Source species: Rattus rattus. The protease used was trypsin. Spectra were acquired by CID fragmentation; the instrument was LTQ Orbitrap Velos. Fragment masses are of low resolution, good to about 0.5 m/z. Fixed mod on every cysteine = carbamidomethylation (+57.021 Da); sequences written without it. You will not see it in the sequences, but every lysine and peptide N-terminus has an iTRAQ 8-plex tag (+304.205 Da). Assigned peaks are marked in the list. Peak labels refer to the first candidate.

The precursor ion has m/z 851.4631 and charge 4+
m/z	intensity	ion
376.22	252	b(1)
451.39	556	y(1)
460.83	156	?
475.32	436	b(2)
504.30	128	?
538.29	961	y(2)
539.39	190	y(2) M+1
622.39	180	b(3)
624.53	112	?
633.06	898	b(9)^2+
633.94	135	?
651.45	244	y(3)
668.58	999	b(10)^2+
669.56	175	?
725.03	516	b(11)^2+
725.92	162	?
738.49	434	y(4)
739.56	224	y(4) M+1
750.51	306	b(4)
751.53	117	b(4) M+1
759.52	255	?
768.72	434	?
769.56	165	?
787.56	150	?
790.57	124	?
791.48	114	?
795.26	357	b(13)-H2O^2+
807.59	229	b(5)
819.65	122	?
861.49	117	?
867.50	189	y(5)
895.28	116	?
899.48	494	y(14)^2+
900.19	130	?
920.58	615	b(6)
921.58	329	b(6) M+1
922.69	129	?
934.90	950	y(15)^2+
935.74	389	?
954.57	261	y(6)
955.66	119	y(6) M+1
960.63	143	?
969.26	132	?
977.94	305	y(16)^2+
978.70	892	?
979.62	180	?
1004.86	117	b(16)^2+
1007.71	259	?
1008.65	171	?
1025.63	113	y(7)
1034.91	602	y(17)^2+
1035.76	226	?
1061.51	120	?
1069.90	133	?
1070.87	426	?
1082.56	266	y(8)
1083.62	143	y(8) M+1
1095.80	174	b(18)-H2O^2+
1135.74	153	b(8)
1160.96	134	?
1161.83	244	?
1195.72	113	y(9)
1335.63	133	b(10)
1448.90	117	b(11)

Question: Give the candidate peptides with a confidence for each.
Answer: AVFQGLSQEALSACIQSLLGASESISK
P(correct): 0.99

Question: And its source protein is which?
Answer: Conserved oligomeric Golgi complex subunit 3 (Cog3, A0ABK0LEZ8, Rattus norvegicus), residues 641 to 667; it is shared, with other genes numbering 1.

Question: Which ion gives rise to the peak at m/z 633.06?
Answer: At m/z 633.06: b(9)^2+, corresponding to the first 9 residues (AVFQGLSQE), charge 2+.